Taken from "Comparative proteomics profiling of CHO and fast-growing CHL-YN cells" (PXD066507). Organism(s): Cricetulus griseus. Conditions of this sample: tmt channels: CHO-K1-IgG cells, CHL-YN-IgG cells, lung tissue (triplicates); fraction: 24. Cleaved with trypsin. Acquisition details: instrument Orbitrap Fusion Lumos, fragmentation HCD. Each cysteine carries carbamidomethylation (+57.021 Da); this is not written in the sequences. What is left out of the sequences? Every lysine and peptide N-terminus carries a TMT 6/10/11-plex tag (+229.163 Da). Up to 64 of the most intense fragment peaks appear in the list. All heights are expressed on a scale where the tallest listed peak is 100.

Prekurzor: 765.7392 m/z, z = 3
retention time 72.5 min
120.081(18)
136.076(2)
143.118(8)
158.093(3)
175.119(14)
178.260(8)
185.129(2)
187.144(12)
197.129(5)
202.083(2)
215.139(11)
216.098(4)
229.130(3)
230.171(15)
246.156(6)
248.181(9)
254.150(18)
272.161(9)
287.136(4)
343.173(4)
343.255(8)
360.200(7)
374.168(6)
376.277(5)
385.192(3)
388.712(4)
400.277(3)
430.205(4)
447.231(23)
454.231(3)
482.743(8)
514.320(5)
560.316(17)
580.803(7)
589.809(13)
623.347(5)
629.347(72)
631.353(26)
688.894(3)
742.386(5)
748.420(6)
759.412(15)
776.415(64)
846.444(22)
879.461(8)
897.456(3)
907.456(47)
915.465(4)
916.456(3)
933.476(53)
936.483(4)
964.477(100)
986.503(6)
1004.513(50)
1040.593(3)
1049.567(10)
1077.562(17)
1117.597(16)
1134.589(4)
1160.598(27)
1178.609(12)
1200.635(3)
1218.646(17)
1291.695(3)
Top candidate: LGNDFMGITLASSQAISNAR
Chance of being right: 99%
Modified residues: only the fixed ones; Theoretical neutral mass: 2294.1892 Da; Share of listed intensity explained: 90%; Bond coverage: 19 of 19; Organism: Cricetulus griseus; Precursor neutral mass: 2294.196 Da
Fragment annotation: 175.12 (y1), 246.16 (y2), 360.20 (y3), 447.23 (y4), 560.32 (y5), 631.35 (y6), 759.41 (y7), 846.44 (y8), 933.48 (y9), 1004.51 (y10), 1117.60 (y11), 1218.65 (y12), 343.26 (b1), 400.28 (b2), 514.32 (b3), 629.35 (b4), 776.42 (b5), 907.46 (b6), 964.48 (b7), 1077.56 (b8), 1178.61 (b9), 1291.70 (b10), 158.09 (y1-17), 229.13 (y2-17), 343.17 (y3-17), 430.21 (y4-17), 742.39 (y7-17), 915.47 (y9-18), 916.46 (y9-17), 986.50 (y10-18), 1200.64 (y12-18), 1160.60 (b9-18), 748.42 (a5), 879.46 (a6), 936.48 (a7), 1049.57 (a8), 185.13 (LA internal), 187.14 (IT-28 internal), 197.13 (IT-18 internal), 202.08 (SN internal), 215.14 (IT internal), 216.10 (SQ internal), 254.15 (GIT-18 internal), 272.16 (GIT internal), 287.14 (SQA internal), 374.17 (ASSQ internal), 120.08 (Imm-F), 230.17 (whole tag)